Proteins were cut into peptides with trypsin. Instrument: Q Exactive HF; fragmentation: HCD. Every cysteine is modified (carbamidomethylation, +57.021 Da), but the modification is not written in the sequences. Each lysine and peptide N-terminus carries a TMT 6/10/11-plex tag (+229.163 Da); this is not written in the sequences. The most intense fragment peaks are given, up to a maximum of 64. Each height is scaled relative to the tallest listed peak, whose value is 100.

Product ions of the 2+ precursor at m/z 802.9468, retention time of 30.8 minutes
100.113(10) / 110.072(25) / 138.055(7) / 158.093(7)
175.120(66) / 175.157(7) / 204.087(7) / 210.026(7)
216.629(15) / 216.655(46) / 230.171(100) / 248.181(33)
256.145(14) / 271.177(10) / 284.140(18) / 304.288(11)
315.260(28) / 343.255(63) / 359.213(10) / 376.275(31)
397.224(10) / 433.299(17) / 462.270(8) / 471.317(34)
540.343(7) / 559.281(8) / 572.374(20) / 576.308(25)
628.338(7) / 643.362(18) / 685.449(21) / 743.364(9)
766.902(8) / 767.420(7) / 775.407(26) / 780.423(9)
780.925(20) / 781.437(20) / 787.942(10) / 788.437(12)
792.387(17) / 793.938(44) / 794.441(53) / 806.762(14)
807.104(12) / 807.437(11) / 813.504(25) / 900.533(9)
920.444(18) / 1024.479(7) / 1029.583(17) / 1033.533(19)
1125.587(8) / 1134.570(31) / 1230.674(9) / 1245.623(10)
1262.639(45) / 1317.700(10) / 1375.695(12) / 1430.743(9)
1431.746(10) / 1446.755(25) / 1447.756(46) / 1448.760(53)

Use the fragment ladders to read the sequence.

A precursor at m/z 802.9468 with charge 2+ means a neutral mass of 1603.879 Da.

y ladder, read from the C-terminal end, beginning with water plus a proton (19.018):
y1 175.120: +156.102 = R
y 462.270: +287.150 = perhaps M + R (order unknown)
y 576.308: +114.038 = N
y 792.387: +216.079 = perhaps D + T, or E + S (order unknown)
y 920.444: +128.057 = Q
y 1033.533: +113.089 = L/I
y 1134.570: +101.037 = T
y 1262.639: +128.069 = Q
From the final y ion to the whole peptide (MH+): 342.25 = L/I with the terminal +229.16

b ladder (N-terminus first), start = proton (1.007):
b1 343.255: +342.248 = L/I with the terminal +229.16
b2 471.317: +128.062 = Q
b4 685.449: +214.132 = perhaps L/I + T (order unknown)
b5 813.504: +128.055 = Q
b6 900.533: +87.029 = S
b7 1029.583: +129.050 = E
b9 1230.674: +201.091 = perhaps N + S (order unknown)
b10 1317.700: +87.026 = S
Between the last b ion and the whole peptide (MH+ - H2O): 269.18 = perhaps L/I + R (order unknown)

b 1230.674 plus y 462.270 differs from the neutral mass plus two protons by 87.05 = S
b 1317.700 plus y 175.120 differs from the neutral mass plus two protons by 113.07 = L/I

The peptide assignment is LQTLQSENSSLR, for which the calculated mass is 1603.873 Da. Telling L from I takes more than these masses.

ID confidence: secure
Identified fragments: cleaved tag 230.171, y1 175.120, b1 343.255, parent-NH3^2 794.441, y11 1262.639, parent-H2O^2 793.938, b2 471.317, y10 1134.570, a1 315.260, y5 576.308, b5 813.504, b4 685.449, y9 1033.533, y8 920.444, y7 792.387, b7 1029.583, y2-NH3 271.177, b10 1317.700, y11-NH3 1245.623, b6 900.533, b9 1230.674, y5-NH3 559.281, y4 462.270, y1-NH3 158.093